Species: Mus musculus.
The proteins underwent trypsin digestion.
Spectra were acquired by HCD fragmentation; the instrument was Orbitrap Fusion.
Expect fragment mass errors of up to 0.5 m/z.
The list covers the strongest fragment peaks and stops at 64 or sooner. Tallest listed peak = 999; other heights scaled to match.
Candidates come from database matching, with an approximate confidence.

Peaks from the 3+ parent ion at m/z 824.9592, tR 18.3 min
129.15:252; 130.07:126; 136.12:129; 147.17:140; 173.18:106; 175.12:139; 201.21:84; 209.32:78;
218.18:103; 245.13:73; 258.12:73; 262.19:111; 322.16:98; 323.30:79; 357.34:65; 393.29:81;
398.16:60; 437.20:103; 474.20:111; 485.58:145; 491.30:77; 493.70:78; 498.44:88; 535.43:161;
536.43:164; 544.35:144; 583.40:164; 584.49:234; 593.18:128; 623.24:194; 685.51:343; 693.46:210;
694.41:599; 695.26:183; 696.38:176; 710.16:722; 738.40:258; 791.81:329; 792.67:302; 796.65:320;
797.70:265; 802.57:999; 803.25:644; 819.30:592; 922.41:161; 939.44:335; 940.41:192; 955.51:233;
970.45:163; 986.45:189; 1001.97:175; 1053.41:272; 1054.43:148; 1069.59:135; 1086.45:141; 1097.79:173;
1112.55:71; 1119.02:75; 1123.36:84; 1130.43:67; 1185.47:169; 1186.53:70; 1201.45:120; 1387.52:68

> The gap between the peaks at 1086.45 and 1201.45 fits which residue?
The gap amounts to 115.00; the matching residue is aspartate (D) at residue mass 115.03.

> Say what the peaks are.
- 175.12: y1
- 262.19: y2
- 393.29: y3
- 623.24: y5
- 738.40: y6
- 939.44: y8
- 1086.45: y9
- 1201.45: y10
- 474.20: b3
- 970.45: b7
- 536.43: b8 2+
- 1185.47: b9
- 1387.52: b11
- 694.41: b11 2+
- 245.13: y2-NH3
- 491.30: y4-NH3
- 922.41: y8-NH3
- 1053.41: b8-H2O
- 685.51: b11-H2O 2+
- 583.40: a4
- 593.18: b9 2+ or b4-H2O
- 819.30: parent-H2O 3+
- 136.12: immonium Y
- 940.41: y8 isotope
- 1054.43: b8-H2O isotope
- 1186.53: b9 isotope

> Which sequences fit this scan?
[+42.0106]-MYHHEDDTNSDM[+15.9949]NSDDDMSR
Conf.: 0.99